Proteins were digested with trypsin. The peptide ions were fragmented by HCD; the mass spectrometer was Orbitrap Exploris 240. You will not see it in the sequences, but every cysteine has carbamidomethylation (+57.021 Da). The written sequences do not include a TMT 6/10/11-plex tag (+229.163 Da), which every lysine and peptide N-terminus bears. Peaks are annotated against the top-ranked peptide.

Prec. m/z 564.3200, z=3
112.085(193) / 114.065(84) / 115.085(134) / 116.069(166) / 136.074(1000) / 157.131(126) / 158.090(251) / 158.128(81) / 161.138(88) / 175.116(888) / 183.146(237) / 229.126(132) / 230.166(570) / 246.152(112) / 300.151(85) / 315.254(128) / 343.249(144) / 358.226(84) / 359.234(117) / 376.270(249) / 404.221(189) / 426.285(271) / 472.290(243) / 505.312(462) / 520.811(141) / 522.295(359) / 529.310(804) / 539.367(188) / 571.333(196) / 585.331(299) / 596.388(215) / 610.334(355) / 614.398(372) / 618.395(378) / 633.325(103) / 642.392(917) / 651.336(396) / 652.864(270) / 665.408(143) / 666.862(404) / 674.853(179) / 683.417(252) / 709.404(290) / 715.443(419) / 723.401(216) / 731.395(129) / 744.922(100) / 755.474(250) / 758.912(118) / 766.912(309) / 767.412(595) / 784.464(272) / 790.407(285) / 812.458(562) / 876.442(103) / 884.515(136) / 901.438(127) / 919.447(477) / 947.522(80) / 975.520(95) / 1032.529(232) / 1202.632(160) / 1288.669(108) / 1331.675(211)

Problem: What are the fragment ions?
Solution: y1 (175.116), y2 (246.152), y3 (359.234), y4 (522.295), y5 (651.336), y6++ (404.221), y10++ (610.334), y11++ (674.853), b1 (343.249), b2 (472.290), b3 (529.310), b4 (642.392), b5 (755.474), b6 (884.515), b7++ (520.811), b8++ (585.331), b9++ (666.862), b10++ (723.401), y1-NH3 (158.090), y2-NH3 (229.126), y5-H2O (633.325), y6-NH3 (790.407), y7-NH3 (919.447), y8-NH3 (1032.529), y10-NH3 (1202.632), y11-NH3 (1331.675), a1 (315.254), a4 (614.398), int(EGL) (300.151), immonium R-NH3 (112.085), immonium Y (136.074), whole tag (230.166)

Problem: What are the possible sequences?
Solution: IEGLIEREYLAR
ID confidence: confident

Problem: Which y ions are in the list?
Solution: y1, y2, y3, y4, y5, y6, y10 and y11.

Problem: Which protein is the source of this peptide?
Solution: Cullin-3 (Cul3, Q9JLV5), residues 745 to 756; the same sequence is also encoded elsewhere (other genes: 1).